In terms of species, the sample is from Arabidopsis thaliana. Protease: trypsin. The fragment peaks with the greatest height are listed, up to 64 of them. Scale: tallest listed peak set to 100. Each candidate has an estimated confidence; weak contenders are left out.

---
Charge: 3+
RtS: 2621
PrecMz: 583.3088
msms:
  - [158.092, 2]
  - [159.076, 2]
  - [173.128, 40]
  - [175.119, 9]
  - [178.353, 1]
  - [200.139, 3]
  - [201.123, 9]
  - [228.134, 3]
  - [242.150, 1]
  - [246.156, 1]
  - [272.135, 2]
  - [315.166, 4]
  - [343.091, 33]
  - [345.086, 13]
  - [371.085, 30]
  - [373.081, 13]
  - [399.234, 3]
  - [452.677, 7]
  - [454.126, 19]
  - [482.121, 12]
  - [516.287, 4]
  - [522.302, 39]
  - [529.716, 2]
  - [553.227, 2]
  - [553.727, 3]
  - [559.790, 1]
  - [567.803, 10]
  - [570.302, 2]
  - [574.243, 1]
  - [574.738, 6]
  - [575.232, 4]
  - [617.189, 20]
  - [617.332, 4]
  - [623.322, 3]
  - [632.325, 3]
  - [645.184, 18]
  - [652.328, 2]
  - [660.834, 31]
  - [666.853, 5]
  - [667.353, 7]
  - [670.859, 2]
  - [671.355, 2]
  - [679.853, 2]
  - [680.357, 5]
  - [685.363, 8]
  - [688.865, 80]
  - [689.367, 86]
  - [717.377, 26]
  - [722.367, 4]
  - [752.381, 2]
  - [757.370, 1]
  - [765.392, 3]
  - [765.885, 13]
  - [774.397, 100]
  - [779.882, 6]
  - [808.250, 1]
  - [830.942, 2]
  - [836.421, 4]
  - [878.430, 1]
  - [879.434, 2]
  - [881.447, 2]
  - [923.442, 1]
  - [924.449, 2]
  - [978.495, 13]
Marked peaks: y1-NH3 at 158.092 | a2 at 173.128 | y1 at 175.119 | b2 at 201.123 | y2-NH3 at 272.135 | b3 at 315.166 | y4 at 516.287 | y9++ at 567.803 | internal NIE(cam)R at 570.302 | y5 at 617.332 | y10-NH3++ at 652.328 | y10++ at 660.834 | y11++ at 717.377 | y12-H2O++ at 765.392 | y12-NH3++ at 765.885 | y12++ at 774.397 | y13++ at 830.942 | y7 at 881.447 | y8 at 978.495
Putative peptide: SLNIE(cam)RPTYTNLNR [more likely than not]
Observed mass: 1746.905 Da